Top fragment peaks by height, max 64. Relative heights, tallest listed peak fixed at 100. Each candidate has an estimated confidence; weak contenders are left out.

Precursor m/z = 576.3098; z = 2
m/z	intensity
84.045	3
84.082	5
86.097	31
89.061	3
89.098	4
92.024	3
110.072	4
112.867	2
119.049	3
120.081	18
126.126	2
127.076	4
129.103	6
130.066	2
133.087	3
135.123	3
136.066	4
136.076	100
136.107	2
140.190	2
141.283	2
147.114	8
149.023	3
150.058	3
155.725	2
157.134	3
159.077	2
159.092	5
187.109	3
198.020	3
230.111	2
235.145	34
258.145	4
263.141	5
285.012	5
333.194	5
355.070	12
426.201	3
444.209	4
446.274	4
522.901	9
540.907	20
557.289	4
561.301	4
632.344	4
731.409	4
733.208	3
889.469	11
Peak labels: 147.114 = y1 +K; 333.194 = y2 +W; 446.274 = y3 +L; 561.301 = y4 +D; 632.344 = y5 +A; 731.409 = y6 +V; 889.469 = y8 +SA; 263.141 = b2 +VY; 129.103 = y1-H2O; 235.145 = a2; 159.077 = int SA; 258.145 = int SAV; 84.082 = K-NH3 immonium; 86.097 = L/I immonium; 136.076 = Y immonium; 159.092 = W immonium
Call: VYSAVADLWK - 95%
PTMs: none; Molecular formula: C55H82N12O15; Calculated monoisotopic mass: 1150.6023 Da; Precursor mass error: +2.4 ppm; Intensity explained: 62%; Bonds covered: 7 of 9; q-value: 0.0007; From protein: Cyclic GMP-AMP phosphodiesterase SMPDL3A (Smpdl3a, P70158); Order not fixed by the main ion series: V1-Y2, S3-A4

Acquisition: The sample under study is from Mus musculus. The digestion used trypsin. Ion dissociation was performed by HCD.